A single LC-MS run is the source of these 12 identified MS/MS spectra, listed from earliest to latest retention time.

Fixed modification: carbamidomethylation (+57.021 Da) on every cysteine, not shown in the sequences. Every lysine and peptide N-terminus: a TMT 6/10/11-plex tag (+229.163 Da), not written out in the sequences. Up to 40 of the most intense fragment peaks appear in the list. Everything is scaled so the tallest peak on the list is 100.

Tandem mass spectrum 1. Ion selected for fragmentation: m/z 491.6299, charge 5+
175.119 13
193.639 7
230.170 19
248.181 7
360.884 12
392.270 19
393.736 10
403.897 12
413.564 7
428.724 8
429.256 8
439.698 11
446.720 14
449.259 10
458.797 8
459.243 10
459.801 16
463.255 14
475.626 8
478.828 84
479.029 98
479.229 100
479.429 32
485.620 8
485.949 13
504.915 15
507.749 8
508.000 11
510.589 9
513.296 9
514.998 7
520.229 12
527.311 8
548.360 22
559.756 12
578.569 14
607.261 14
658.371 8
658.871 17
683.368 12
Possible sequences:
#1 RGTIEAAM(ox)PECDRDSGQCR, very likely, 90%
Explained intensity: 57% | Precursor neutral mass: 2453.113 Da | Order not fixed by the main ion series: G2-E5, A7-D12, R13-D14, G16-C18
Fragment matches:
175.119 13 y1
193.639 7 b1++
230.170 19 intact tag
248.181 7 unknown
360.884 12 unknown
392.270 19 unknown
393.736 10 b5++
403.897 12 unknown
413.564 7 unknown
428.724 8 unknown
429.256 8 b6++
439.698 11 y7++
446.720 14 unknown
449.259 10 unknown
458.797 8 unknown
459.243 10 unknown
459.801 16 unknown
463.255 14 unknown
475.626 8 unknown
478.828 84 p-CH4SO^5
479.029 98 p-CH4SO^5 isotope
479.229 100 p-CH4SO^5 2nd isotope
479.429 32 p-CH4SO^5 3rd isotope
485.620 8 unknown
485.949 13 unknown
504.915 15 unknown
507.749 8 unknown
508.000 11 unknown
510.589 9 unknown
513.296 9 unknown
514.998 7 unknown
520.229 12 y4
527.311 8 b3-NH3
548.360 22 unknown
559.756 12 unknown
578.569 14 unknown
607.261 14 y5
658.371 8 unknown
658.871 17 unknown
683.368 12 unknown

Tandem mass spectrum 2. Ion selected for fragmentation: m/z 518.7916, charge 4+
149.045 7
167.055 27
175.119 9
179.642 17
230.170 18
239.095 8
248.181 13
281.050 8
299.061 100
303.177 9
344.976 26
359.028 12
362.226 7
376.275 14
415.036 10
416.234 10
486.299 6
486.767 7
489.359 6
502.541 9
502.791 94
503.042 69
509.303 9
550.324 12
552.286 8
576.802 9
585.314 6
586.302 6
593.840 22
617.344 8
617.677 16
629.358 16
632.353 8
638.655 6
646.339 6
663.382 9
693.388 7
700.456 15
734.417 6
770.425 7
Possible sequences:
#1 RM(ox)GPGAASGGERPNLK, near certain, 99%
Explained intensity: 42% | Precursor neutral mass: 2071.137 Da | Order not fixed by the main ion series: R1-M2, G3-P4, G5-A6, G9-R12, P13-N14
Fragment matches:
149.045 7 unknown
167.055 27 unknown
175.119 9 unknown
179.642 17 unknown
230.170 18 intact tag
239.095 8 unknown
248.181 13 unknown
281.050 8 unknown
299.061 100 unknown
303.177 9 unknown
344.976 26 unknown
359.028 12 unknown
362.226 7 unknown
376.275 14 y1
415.036 10 unknown
416.234 10 unknown
486.299 6 unknown
486.767 7 unknown
489.359 6 y2
502.541 9 unknown
502.791 94 p-CH4SO++++
503.042 69 p-CH4SO++++ isotope
509.303 9 unknown
550.324 12 y8++
552.286 8 unknown
576.802 9 unknown
585.314 6 unknown
586.302 6 unknown
593.840 22 y9++
617.344 8 unknown
617.677 16 unknown
629.358 16 y10++
632.353 8 unknown
638.655 6 unknown
646.339 6 unknown
663.382 9 unknown
693.388 7 y12++
700.456 15 y4
734.417 6 unknown
770.425 7 y14++

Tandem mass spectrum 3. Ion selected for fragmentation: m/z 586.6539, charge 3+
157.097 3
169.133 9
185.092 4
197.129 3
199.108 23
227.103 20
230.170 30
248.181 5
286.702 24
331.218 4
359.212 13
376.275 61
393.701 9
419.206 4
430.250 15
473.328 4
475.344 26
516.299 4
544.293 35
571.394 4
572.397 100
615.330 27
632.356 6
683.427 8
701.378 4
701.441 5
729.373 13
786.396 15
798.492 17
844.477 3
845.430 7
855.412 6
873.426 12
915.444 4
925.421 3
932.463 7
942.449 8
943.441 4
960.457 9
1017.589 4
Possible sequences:
#1 EANANGSSPEPVK, near certain, 99%
Explained intensity: 92% | Precursor neutral mass: 1756.940 Da | Order not fixed by the main ion series: none
Fragment matches:
157.097 3 int SP-CO
169.133 9 int PV-CO
185.092 4 int SP
197.129 3 int PV
199.108 23 int PE-CO
227.103 20 int PE
230.170 30 intact tag
248.181 5 unknown
286.702 24 y3++
331.218 4 a1
359.212 13 b1
376.275 61 y1
393.701 9 unknown
419.206 4 unknown
430.250 15 b2
473.328 4 unknown
475.344 26 y2
516.299 4 a3
544.293 35 b3
571.394 4 unknown
572.397 100 y3
615.330 27 b4
632.356 6 unknown
683.427 8 y4-H2O
701.378 4 a5
701.441 5 y4
729.373 13 b5
786.396 15 b6
798.492 17 y5
844.477 3 unknown
845.430 7 a7
855.412 6 b7-H2O
873.426 12 b7
915.444 4 unknown
925.421 3 unknown
932.463 7 a8
942.449 8 b8-H2O
943.441 4 b8-NH3
960.457 9 b8
1017.589 4 unknown

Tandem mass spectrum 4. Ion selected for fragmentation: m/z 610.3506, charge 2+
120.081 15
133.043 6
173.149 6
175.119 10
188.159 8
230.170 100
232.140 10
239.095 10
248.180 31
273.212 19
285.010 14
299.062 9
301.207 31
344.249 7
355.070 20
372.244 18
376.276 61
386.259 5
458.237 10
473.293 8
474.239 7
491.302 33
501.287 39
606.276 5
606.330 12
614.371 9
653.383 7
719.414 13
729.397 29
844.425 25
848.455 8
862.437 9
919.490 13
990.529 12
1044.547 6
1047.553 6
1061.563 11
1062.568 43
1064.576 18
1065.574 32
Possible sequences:
#1 AAEIDDK, near certain, 99%
Explained intensity: 58% | Precursor neutral mass: 1218.687 Da | Order not fixed by the main ion series: none
Fragment matches:
120.081 15 unknown
133.043 6 unknown
173.149 6 unknown
175.119 10 unknown
188.159 8 unknown
230.170 100 intact tag
232.140 10 unknown
239.095 10 unknown
248.180 31 unknown
273.212 19 a1
285.010 14 unknown
299.062 9 unknown
301.207 31 b1
344.249 7 a2
355.070 20 unknown
372.244 18 b2
376.276 61 y1
386.259 5 unknown
458.237 10 unknown
473.293 8 a3
474.239 7 unknown
491.302 33 y2
501.287 39 b3
606.276 5 unknown
606.330 12 y3
614.371 9 b4
653.383 7 unknown
719.414 13 y4
729.397 29 b5
844.425 25 b6
848.455 8 y5
862.437 9 unknown
919.490 13 y6
990.529 12 unknown
1044.547 6 unknown
1047.553 6 unknown
1061.563 11 unknown
1062.568 43 unknown
1064.576 18 unknown
1065.574 32 unknown

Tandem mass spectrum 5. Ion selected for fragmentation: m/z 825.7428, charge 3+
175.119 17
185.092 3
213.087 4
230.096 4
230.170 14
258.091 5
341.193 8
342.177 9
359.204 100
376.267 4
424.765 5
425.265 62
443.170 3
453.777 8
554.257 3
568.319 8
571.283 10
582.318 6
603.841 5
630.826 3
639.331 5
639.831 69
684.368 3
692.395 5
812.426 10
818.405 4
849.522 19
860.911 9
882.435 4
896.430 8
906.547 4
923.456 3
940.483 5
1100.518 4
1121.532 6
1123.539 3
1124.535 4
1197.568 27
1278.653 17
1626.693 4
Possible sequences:
#1 KFDGPCDPCQGALPDPSR, near certain, 99%
Explained intensity: 89% | Precursor neutral mass: 2474.207 Da | Order not fixed by the main ion series: K1-D3, P5-C6, P14-D15, P16-S17
Fragment matches:
175.119 17 y1
185.092 3 int PS
213.087 4 int DP
230.096 4 int PC-CO
230.170 14 intact tag
258.091 5 int PC
341.193 8 y3-H2O
342.177 9 y3-NH3
359.204 100 y3
376.267 4 unknown
424.765 5 unknown
425.265 62 b3++
443.170 3 int PCQG
453.777 8 b4++
554.257 3 y5-NH3
568.319 8 unknown
571.283 10 y5
582.318 6 b6++
603.841 5 unknown
630.826 3 b7-H2O++
639.331 5 unknown
639.831 69 b7++
684.368 3 y6
692.395 5 unknown
812.426 10 y8
818.405 4 unknown
849.522 19 b3
860.911 9 b11++
882.435 4 unknown
896.430 8 b12++
906.547 4 b4
923.456 3 y9-NH3
940.483 5 y9
1100.518 4 y10
1121.532 6 unknown
1123.539 3 unknown
1124.535 4 unknown
1197.568 27 y11
1278.653 17 b7
1626.693 4 y15

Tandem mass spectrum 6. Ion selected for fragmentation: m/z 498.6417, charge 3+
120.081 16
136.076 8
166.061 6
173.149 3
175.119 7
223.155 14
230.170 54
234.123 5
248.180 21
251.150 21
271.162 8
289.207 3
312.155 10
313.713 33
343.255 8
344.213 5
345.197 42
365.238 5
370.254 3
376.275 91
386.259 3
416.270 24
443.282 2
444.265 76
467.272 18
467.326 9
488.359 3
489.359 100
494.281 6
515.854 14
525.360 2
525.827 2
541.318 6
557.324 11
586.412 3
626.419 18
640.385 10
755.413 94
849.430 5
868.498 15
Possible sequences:
#1 DVPVDLHLK, near certain, 99%
Explained intensity: 79% | Precursor neutral mass: 1492.903 Da | Order not fixed by the main ion series: none
Fragment matches:
120.081 16 unknown
136.076 8 unknown
166.061 6 unknown
173.149 3 unknown
175.119 7 unknown
223.155 14 int LH-CO
230.170 54 intact tag
234.123 5 unknown
248.180 21 unknown
251.150 21 int LH
271.162 8 unknown
289.207 3 unknown
312.155 10 int PVD
313.713 33 y3++
343.255 8 unknown
344.213 5 unknown
345.197 42 b1
365.238 5 unknown
370.254 3 y4++
376.275 91 y1
386.259 3 unknown
416.270 24 a2
443.282 2 unknown
444.265 76 b2
467.272 18 unknown
467.326 9 unknown
488.359 3 unknown
489.359 100 y2
494.281 6 b7-H2O++
515.854 14 unknown
525.360 2 unknown
525.827 2 y7++
541.318 6 b3
557.324 11 unknown
586.412 3 unknown
626.419 18 y3
640.385 10 b4
755.413 94 b5
849.430 5 unknown
868.498 15 b6

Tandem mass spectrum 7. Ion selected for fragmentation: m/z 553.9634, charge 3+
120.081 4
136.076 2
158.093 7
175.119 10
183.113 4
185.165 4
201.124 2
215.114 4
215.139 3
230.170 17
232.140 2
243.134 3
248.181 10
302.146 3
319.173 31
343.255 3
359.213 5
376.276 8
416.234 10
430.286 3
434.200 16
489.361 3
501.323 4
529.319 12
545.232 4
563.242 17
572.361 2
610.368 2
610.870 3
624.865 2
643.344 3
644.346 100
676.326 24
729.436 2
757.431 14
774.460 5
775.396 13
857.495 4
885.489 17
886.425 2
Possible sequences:
#1 EGLDLQVLEDSGR, near certain, 99%
Explained intensity: 84% | Precursor neutral mass: 1658.868 Da | Order not fixed by the main ion series: none
Fragment matches:
120.081 4 unknown
136.076 2 unknown
158.093 7 y1-NH3
175.119 10 y1
183.113 4 unknown
185.165 4 unknown
201.124 2 unknown
215.114 4 y2-NH3
215.139 3 int LE-CO
230.170 17 intact tag
232.140 2 y2
243.134 3 int LE
248.181 10 unknown
302.146 3 y3-NH3
319.173 31 y3
343.255 3 unknown
359.213 5 b1
376.276 8 unknown
416.234 10 b2
430.286 3 unknown
434.200 16 y4
489.361 3 unknown
501.323 4 a3
529.319 12 b3
545.232 4 y5-H2O
563.242 17 y5
572.361 2 unknown
610.368 2 unknown
610.870 3 unknown
624.865 2 unknown
643.344 3 unknown
644.346 100 b4
676.326 24 y6
729.436 2 a5
757.431 14 b5
774.460 5 unknown
775.396 13 y7
857.495 4 a6
885.489 17 b6
886.425 2 y8-NH3

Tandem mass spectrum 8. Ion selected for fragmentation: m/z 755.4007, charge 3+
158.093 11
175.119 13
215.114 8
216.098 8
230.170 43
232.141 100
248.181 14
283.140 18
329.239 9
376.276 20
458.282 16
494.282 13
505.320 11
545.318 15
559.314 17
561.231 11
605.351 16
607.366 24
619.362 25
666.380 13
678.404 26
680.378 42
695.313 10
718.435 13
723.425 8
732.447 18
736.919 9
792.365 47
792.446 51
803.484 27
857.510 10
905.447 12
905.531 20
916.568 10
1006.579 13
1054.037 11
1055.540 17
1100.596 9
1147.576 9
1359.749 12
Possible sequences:
#1 VEFLRNELEIPGQYDGR, near certain, 99%
Explained intensity: 56% | Precursor neutral mass: 2263.180 Da | Order not fixed by the main ion series: R5-E7, L8-E9, G12-D15
Fragment matches:
158.093 11 y1-NH3
175.119 13 y1
215.114 8 y2-NH3
216.098 8 unknown
230.170 43 intact tag
232.141 100 y2
248.181 14 unknown
283.140 18 int PGQ
329.239 9 b1
376.276 20 unknown
458.282 16 b2
494.282 13 unknown
505.320 11 unknown
545.318 15 unknown
559.314 17 b7++
561.231 11 int PGQYD
605.351 16 b3
607.366 24 unknown
619.362 25 unknown
666.380 13 unknown
678.404 26 unknown
680.378 42 b9++
695.313 10 y6
718.435 13 b4
723.425 8 unknown
732.447 18 unknown
736.919 9 b10++
792.365 47 y7
792.446 51 unknown
803.484 27 unknown
857.510 10 b5-NH3
905.447 12 y8
905.531 20 unknown
916.568 10 unknown
1006.579 13 unknown
1054.037 11 unknown
1055.540 17 unknown
1100.596 9 b7-NH3
1147.576 9 y10
1359.749 12 b9

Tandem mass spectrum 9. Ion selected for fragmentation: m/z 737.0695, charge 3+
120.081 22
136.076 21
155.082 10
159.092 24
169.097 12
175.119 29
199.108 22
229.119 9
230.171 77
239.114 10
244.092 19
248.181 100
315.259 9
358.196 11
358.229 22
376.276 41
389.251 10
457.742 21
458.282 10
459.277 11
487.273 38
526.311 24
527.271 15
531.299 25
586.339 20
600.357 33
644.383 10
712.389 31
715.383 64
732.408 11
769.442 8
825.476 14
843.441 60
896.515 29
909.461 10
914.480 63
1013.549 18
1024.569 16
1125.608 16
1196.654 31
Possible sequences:
#1 QELDQAVATQALWHTLR, near certain, 99%
Explained intensity: 63% | Precursor neutral mass: 2208.187 Da | Order not fixed by the main ion series: T15-L16
Fragment matches:
120.081 22 unknown
136.076 21 unknown
155.082 10 unknown
159.092 24 immonium W
169.097 12 unknown
175.119 29 y1
199.108 22 unknown
229.119 9 int LD
230.171 77 intact tag
239.114 10 int HT
244.092 19 int DQ
248.181 100 unknown
315.259 9 unknown
358.196 11 unknown
358.229 22 b1
376.276 41 unknown
389.251 10 y3
457.742 21 unknown
458.282 10 unknown
459.277 11 a2
487.273 38 b2
526.311 24 y4
527.271 15 unknown
531.299 25 unknown
586.339 20 unknown
600.357 33 b3
644.383 10 unknown
712.389 31 y5
715.383 64 b4
732.408 11 unknown
769.442 8 unknown
825.476 14 y6
843.441 60 b5
896.515 29 y7
909.461 10 unknown
914.480 63 b6
1013.549 18 b7
1024.569 16 y8
1125.608 16 y9
1196.654 31 y10

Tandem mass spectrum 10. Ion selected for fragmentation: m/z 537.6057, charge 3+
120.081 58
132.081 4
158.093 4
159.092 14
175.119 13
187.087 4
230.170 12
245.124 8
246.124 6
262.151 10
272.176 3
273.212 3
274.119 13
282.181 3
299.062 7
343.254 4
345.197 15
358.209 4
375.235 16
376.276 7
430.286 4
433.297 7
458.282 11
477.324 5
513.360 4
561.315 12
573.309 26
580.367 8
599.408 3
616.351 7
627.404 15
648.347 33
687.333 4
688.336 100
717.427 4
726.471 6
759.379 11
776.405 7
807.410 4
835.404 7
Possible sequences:
#1 DLDDFQSWLSR, near certain, 99%
Explained intensity: 80% | Precursor neutral mass: 1609.795 Da | Order not fixed by the main ion series: none
Fragment matches:
120.081 58 immonium F
132.081 4 unknown
158.093 4 y1-NH3
159.092 14 immonium W
175.119 13 y1
187.087 4 unknown
230.170 12 intact tag
245.124 8 y2-NH3
246.124 6 int SW-CO
262.151 10 y2
272.176 3 unknown
273.212 3 unknown
274.119 13 int SW
282.181 3 unknown
299.062 7 unknown
343.254 4 unknown
345.197 15 b1
358.209 4 y3-NH3
375.235 16 y3
376.276 7 unknown
430.286 4 a2
433.297 7 unknown
458.282 11 b2
477.324 5 unknown
513.360 4 unknown
561.315 12 y4
573.309 26 b3
580.367 8 unknown
599.408 3 unknown
616.351 7 unknown
627.404 15 unknown
648.347 33 y5
687.333 4 unknown
688.336 100 b4
717.427 4 unknown
726.471 6 unknown
759.379 11 y6-NH3
776.405 7 y6
807.410 4 a5
835.404 7 b5

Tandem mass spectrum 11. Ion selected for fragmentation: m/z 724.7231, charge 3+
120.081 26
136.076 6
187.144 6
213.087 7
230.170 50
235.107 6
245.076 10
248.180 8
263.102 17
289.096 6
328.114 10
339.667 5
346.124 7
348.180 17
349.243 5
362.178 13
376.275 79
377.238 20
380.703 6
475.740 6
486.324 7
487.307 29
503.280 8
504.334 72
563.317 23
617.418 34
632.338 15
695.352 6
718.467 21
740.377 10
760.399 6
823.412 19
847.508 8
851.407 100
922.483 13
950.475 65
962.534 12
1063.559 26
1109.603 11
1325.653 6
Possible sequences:
#1 FWCQVIFDETLQK, near certain, 99%
Explained intensity: 86% | Precursor neutral mass: 2171.147 Da | Order not fixed by the main ion series: C3-Q4
Fragment matches:
120.081 26 immonium F
136.076 6 unknown
187.144 6 unknown
213.087 7 unknown
230.170 50 intact tag
235.107 6 int FD-CO
245.076 10 int DE
248.180 8 unknown
263.102 17 int FD
289.096 6 int CQ
328.114 10 int DET-H2O
339.667 5 unknown
346.124 7 int DET
348.180 17 unknown
349.243 5 a1
362.178 13 unknown
376.275 79 y1
377.238 20 b1
380.703 6 unknown
475.740 6 unknown
486.324 7 y2-H2O
487.307 29 y2-NH3
503.280 8 unknown
504.334 72 y2
563.317 23 b2
617.418 34 y3
632.338 15 unknown
695.352 6 a3
718.467 21 y4
740.377 10 unknown
760.399 6 unknown
823.412 19 a4
847.508 8 y5
851.407 100 b4
922.483 13 a5
950.475 65 b5
962.534 12 y6
1063.559 26 b6
1109.603 11 y7
1325.653 6 b8

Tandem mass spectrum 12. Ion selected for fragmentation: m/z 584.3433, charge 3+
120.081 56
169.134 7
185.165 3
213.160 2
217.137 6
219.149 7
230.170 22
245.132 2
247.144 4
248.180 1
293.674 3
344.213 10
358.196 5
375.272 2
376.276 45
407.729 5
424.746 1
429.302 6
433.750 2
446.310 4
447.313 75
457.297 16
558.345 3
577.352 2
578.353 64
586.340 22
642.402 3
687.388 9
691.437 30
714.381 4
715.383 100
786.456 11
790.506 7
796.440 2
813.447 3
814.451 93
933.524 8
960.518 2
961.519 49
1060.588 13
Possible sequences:
#1 NIEEVFVLMAK, near certain, 99%
Explained intensity: 94% | Precursor neutral mass: 1750.008 Da | Order not fixed by the main ion series: none
Fragment matches:
120.081 56 immonium F
169.134 7 unknown
185.165 3 int VL-CO
213.160 2 int VL
217.137 6 int LM-CO
219.149 7 int VF-CO
230.170 22 intact tag
245.132 2 int LM
247.144 4 int VF
248.180 1 unknown
293.674 3 unknown
344.213 10 b1
358.196 5 unknown
375.272 2 unknown
376.276 45 y1
407.729 5 unknown
424.746 1 unknown
429.302 6 a2
433.750 2 unknown
446.310 4 unknown
447.313 75 y2
457.297 16 b2
558.345 3 a3
577.352 2 unknown
578.353 64 y3
586.340 22 b3
642.402 3 unknown
687.388 9 a4
691.437 30 y4
714.381 4 unknown
715.383 100 b4
786.456 11 a5
790.506 7 y5
796.440 2 b5-H2O
813.447 3 unknown
814.451 93 b5
933.524 8 a6
960.518 2 unknown
961.519 49 b6
1060.588 13 b7

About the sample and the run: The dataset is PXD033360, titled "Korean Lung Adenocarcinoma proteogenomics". Source organism: Homo sapiens. Peptides were produced with trypsin as the protease. MS instrument: Q Exactive | fragmentation: HCD.